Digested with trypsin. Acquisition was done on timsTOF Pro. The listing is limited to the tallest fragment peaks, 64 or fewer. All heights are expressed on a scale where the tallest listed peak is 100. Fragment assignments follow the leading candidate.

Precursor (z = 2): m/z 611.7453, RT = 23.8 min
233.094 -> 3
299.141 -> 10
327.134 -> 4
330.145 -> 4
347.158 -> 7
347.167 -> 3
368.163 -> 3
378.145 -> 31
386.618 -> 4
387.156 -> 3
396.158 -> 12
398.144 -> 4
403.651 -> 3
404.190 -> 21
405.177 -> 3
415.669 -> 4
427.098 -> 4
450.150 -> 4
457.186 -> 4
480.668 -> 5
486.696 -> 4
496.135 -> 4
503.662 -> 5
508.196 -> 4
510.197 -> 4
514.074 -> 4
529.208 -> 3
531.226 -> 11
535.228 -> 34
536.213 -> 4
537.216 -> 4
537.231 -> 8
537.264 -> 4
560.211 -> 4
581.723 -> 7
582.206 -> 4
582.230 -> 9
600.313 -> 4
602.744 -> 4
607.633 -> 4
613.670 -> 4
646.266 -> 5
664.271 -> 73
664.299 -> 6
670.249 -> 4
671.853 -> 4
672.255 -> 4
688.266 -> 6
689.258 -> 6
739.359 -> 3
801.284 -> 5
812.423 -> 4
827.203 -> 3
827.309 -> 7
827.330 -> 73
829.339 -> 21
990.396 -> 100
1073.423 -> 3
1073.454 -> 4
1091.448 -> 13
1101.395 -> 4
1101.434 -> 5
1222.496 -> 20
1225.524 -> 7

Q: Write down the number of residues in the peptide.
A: A total of 10 residues.

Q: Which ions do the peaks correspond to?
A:
y(3) +GDR 347.17
y(4) +G 404.19
y(5) +M 535.23
y(6) +E 664.27
y(7) +Y 827.33
y(8) +Y 990.40
y(9) +T 1091.45
b(2) +MT 233.09
b(3) +Y 396.16
b(5) +YE 688.27
y(6)-H2O 646.27
y(8)-H2O^2 486.70
y(9)-H2O^2 537.22
b(3)-H2O 378.15
b(5)-H2O 670.25
a(3) 368.16
precursor-H2O^2 602.74
int. YY-CO 299.14
int. YY 327.13

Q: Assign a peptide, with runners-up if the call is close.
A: MTYYEMGGDR (confident)